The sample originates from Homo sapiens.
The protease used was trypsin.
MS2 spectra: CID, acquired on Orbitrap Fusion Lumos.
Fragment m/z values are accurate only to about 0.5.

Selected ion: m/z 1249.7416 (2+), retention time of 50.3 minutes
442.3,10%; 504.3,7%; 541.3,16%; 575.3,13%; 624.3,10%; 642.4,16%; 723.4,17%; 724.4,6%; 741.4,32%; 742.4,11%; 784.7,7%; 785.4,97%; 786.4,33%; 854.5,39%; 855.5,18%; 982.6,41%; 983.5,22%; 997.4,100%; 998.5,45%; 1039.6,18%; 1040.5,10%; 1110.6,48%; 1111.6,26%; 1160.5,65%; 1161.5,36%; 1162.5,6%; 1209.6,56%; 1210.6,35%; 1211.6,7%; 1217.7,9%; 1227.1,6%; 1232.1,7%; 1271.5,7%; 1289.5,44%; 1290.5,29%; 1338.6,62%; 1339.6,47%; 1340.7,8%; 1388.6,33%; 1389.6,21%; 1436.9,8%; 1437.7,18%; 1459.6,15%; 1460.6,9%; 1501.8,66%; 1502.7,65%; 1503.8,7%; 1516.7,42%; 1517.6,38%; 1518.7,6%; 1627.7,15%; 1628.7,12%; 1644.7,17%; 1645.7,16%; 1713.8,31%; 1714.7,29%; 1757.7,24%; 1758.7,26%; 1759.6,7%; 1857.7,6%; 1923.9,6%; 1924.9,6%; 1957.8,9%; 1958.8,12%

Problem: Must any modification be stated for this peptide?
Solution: Yes. Mods: a TMT 6/10/11-plex tag on the N-terminus and a TMT 6/10/11-plex tag on K19.

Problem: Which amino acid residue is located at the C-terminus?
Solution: K, that is, lysine.

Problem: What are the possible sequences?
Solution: (tmt)-VLVTVIQGAVEYPDPIAQK(tmt) (99%)

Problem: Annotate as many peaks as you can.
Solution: 442.3 [b2], 504.3 [y2], 541.3 [b3], 575.3 [y3], 624.3 [b4-H2O], 642.4 [b4], 723.4 [b5-H2O], 741.4 [b5], 742.4 [b5 iso1], 785.4 [y5], 786.4 [y5 iso1], 854.5 [b6], 855.5 [b6 iso1], 982.6 [b7], 983.5 [b7 iso1], 997.4 [y7], 998.5 [y7 iso1], 1039.6 [b8], 1040.5 [b8 iso1], 1110.6 [b9], 1111.6 [b9 iso1], 1160.5 [y8], 1161.5 [y8 iso1], 1209.6 [b10], 1210.6 [b10 iso1], 1271.5 [y9-H2O], 1289.5 [y9], 1290.5 [y9 iso1], 1338.6 [b11], 1339.6 [b11 iso1], 1388.6 [y10], 1389.6 [y10 iso1], 1459.6 [y11], 1460.6 [y11 iso1], 1501.8 [b12], 1502.7 [b12 iso1], 1516.7 [y12], 1517.6 [y12 iso1], 1627.7 [y13-NH3], 1628.7 [y13-NH3 iso1], 1644.7 [y13], 1645.7 [y13 iso1], 1713.8 [b14], 1714.7 [b14 iso1], 1757.7 [y14], 1758.7 [y14 iso1], 1923.9 [b16], 1924.9 [b16 iso1], 1957.8 [y16], 1958.8 [y16 iso1]

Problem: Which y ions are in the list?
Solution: y2, y3, y5, y7, y8, y9, y10, y11, y12, y13, y14 and y16.

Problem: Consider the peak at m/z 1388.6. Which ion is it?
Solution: Ion y10 is the peak at m/z 1388.6: the last 10 residues (VEYPDPIAQK), charge 1+.

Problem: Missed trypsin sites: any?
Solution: It has none.

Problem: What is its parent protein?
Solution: Exportin-T (XPOT, O43592), residues 825 to 843.